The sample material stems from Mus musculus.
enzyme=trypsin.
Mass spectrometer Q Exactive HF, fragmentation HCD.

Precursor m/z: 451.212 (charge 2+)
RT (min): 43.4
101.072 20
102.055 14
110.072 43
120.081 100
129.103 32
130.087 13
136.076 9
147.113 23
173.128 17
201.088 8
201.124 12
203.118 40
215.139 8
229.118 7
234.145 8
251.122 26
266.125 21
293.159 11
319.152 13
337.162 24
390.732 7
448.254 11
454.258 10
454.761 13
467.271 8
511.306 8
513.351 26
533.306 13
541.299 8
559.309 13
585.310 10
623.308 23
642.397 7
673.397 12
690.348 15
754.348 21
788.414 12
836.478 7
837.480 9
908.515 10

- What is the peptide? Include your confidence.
  FMEM[Oxidation]LSK [0.99]

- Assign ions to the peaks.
  102.055 E immonium, 120.081 F immonium, 129.103 y1-H2O, 130.087 y1-NH3, 147.113 y1, 234.145 y2, 251.122 a2, 559.309 y5-CH4SO, 623.308 y5, 690.348 y6-CH4SO, 754.348 y6
Further peaks fit a co-eluting peptide: HQALQAEIAGHEPRIK, 4+, precursor 450.25. Ions: 266.125 b2, 337.162 b3, 513.351 y4, 642.397 y5, 836.478 y7